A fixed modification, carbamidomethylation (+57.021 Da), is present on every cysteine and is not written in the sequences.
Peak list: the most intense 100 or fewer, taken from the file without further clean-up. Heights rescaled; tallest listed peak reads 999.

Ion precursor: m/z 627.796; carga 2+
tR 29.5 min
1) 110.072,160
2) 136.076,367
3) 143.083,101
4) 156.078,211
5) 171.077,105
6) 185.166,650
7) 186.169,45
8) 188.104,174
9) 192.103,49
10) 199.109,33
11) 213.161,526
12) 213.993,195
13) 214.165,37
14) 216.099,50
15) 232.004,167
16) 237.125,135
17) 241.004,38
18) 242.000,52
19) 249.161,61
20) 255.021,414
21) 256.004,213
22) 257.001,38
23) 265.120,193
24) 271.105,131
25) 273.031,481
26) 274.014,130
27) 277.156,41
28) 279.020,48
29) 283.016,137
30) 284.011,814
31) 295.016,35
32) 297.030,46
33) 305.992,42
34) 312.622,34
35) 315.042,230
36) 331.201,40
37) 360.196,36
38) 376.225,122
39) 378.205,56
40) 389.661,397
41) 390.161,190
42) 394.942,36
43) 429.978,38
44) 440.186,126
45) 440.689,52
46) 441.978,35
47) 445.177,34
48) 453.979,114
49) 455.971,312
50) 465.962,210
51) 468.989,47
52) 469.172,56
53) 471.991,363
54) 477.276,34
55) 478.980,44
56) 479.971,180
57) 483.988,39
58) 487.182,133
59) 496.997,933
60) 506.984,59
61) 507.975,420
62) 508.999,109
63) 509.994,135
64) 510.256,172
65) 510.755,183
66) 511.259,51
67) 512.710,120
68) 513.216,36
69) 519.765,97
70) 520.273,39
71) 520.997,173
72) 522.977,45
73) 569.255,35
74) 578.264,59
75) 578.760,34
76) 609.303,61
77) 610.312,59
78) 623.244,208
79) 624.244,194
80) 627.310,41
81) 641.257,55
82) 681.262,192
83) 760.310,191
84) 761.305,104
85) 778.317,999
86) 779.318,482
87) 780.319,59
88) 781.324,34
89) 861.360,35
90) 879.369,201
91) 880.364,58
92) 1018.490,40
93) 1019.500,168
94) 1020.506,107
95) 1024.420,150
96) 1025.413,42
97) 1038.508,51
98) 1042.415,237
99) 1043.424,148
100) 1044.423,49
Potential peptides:
* VLYTPGHTDDH, 99%
Modified residues: none
Chemical formula: C55H79N15O19
Theoretical neutral mass: 1253.5677 Da
Share of listed intensity explained: 40%
From protein: Endoribonuclease LACTB2 (LACTB2, Q53H82)
Position in protein: 139-149
Species: Homo sapiens
Observed mass: 1253.577 Da
Peaks accounted for:
778.32  y7
185.17  a2
213.16  b2
779.32  y7 isotope
389.66  y7^2+
136.08  immonium Y
156.08  y1
623.24  internal PGHTDD
879.37  y8
681.26  y6
760.31  y7-H2O
390.16  y7^2+ isotope
110.07  immonium H
1024.42  y9-H2O
487.18  y4
271.11  y2
440.19  y8^2+
376.23  b3
512.71  y9-H2O^2+
578.26  y10^2+
780.32  y7 2nd isotope
378.21  internal LYT
469.17  y4-H2O
440.69  y8^2+ isotope
186.17  a2 isotope
214.17  b2 isotope
513.22  y9-H2O^2+ isotope
360.20  internal LYT-H2O
861.36  y8-H2O
569.26  y10-H2O^2+
781.32  y7 3rd isotope
578.76  y10^2+ isotope
477.28  b4
312.62  y5^2+

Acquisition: Sample species: Homo sapiens. For these spectra the fragmentation method was HCD.